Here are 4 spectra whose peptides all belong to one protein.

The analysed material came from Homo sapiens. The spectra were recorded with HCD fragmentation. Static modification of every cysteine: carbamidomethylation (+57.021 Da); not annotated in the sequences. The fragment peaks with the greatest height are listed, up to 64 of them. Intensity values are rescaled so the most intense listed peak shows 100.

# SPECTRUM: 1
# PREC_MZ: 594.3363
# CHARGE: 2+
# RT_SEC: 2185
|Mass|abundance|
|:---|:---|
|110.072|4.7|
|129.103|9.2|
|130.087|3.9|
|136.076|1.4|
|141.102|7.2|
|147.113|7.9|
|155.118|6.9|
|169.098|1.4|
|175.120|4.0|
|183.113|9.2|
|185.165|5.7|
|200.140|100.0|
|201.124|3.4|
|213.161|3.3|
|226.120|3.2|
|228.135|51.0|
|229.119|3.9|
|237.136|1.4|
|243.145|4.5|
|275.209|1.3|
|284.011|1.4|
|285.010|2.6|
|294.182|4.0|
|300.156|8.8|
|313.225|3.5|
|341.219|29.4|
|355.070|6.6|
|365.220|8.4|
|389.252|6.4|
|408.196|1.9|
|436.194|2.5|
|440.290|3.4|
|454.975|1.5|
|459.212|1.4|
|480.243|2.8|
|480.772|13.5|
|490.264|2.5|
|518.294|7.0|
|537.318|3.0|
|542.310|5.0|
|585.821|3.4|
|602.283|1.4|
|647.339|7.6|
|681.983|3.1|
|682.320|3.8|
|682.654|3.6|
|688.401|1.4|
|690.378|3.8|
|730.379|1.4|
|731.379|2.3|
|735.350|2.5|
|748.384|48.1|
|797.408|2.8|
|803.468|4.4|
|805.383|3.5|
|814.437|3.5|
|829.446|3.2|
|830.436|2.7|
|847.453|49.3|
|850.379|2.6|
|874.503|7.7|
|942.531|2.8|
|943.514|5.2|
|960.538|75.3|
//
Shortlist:
1) NILVTEENKK | 0.99
Fragment matches: 200.140 a2; 960.538 y8; 228.135 b2; 847.453 y7; 748.384 y6; 341.219 b3; 480.772 y8^2+; 183.113 int. VT-18; 129.103 y1-18; 147.113 y1; 647.339 y5; 518.294 y4; 389.252 y3; 185.165 int. LV-28; 943.514 y8-17; 243.145 int. NK; 130.087 y1-17; 313.225 a3; 201.124 int. VT; 440.290 b4; 585.821 precursor-17^2+; 213.161 int. LV; 829.446 y7-18; 537.318 y9^2+; 942.531 y8-18; 730.379 y6-18; 459.212 int. VTEE; 275.209 y2

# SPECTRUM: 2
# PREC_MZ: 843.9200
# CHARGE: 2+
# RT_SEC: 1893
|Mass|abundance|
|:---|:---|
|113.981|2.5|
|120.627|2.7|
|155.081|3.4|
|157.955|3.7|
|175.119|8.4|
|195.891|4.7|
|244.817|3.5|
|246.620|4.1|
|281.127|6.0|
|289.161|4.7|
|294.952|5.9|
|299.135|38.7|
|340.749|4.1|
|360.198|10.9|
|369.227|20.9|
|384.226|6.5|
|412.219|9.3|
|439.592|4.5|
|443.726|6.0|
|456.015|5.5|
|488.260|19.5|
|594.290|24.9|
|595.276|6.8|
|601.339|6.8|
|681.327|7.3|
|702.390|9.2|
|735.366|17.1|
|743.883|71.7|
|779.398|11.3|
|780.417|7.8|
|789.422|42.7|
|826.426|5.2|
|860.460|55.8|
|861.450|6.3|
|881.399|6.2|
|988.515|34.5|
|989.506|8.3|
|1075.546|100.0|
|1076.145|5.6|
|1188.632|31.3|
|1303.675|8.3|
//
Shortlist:
1) EAPSNLSQASTLQANR | 0.90
Fragment matches: 1075.546 y10; 743.883 y14^2+; 860.460 y8; 789.422 y7; 299.135 int. PSN; 988.515 y9; 1188.632 y11; 594.290 b6-18; 488.260 y4; 735.366 y14-17^2+; 779.398 y15^2+; 360.198 y3; 412.219 int. PSNL; 702.390 y6; 175.119 y1; 681.327 b7-18; 601.339 y5; 595.276 b6-17; 881.399 b9-17; 289.161 y2

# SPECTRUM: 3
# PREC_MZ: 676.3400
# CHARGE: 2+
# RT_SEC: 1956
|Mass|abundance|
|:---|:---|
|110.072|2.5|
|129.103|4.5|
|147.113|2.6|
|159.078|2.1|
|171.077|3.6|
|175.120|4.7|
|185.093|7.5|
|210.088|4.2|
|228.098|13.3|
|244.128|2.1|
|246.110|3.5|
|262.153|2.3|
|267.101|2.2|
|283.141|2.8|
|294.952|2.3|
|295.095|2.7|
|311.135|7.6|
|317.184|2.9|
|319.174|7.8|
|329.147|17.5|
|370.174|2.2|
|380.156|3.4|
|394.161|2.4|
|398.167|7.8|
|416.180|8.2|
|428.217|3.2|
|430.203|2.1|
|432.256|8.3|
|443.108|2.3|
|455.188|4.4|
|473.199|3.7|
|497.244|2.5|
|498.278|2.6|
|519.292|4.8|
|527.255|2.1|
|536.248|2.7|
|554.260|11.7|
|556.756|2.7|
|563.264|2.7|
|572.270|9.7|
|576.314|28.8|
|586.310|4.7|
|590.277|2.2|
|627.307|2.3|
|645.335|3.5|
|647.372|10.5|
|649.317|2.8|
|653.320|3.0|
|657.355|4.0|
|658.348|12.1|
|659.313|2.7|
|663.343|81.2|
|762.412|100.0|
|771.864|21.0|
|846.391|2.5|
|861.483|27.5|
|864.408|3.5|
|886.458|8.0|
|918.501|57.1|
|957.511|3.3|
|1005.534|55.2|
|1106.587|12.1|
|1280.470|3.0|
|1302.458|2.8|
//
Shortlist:
1) GSTTSGVVSGSLGSR | 0.90
Fragment matches: 762.412 y8; 663.343 y7; 918.501 y10; 1005.534 y11; 576.314 y6; 861.483 y9; 329.147 b4-18; 228.098 b3-18; 1106.587 y12; 572.270 b7-18; 432.256 y4; 416.180 b5-18; 319.174 y3; 519.292 y5; 175.120 y1; 473.199 b6-18; 645.335 y7-18; 246.110 b3; 262.153 y2; 590.277 b7; 244.128 int. SGV

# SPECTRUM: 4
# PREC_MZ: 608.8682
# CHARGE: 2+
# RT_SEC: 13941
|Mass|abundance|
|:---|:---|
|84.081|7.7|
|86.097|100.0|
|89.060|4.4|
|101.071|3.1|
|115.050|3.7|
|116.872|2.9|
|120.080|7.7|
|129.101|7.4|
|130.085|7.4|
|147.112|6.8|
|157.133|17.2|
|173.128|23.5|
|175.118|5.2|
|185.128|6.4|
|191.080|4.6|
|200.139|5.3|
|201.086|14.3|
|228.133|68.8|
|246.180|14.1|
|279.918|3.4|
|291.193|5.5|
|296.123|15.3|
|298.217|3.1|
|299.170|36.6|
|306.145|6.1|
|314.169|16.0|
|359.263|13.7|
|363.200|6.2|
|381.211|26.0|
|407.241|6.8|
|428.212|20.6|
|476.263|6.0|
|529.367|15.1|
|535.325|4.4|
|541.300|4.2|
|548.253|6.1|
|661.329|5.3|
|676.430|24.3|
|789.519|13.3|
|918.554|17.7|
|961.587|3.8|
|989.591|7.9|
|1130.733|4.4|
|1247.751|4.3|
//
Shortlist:
1) [Carbamyl]-ALAELFGLLVK | 0.99
Fragment matches: 86.097 imm(L/I); 228.133 b2; 299.170 b3; 676.430 y6; 428.212 b4; 918.554 y8; 157.133 int. LA-28; 314.169 int. LAE; 529.367 y5; 201.086 int. AE; 246.180 y2; 359.263 y3; 789.519 y7; 989.591 y9; 120.080 imm(F); 84.081 imm(K-17); 129.101 y1-18; 130.085 y1-17; 147.112 y1; 185.128 int. LA; 200.139 a2; 541.300 b5; 115.050 b1

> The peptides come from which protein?
E3 ubiquitin-protein ligase HUWE1 (HUWE1, Q7Z6Z7).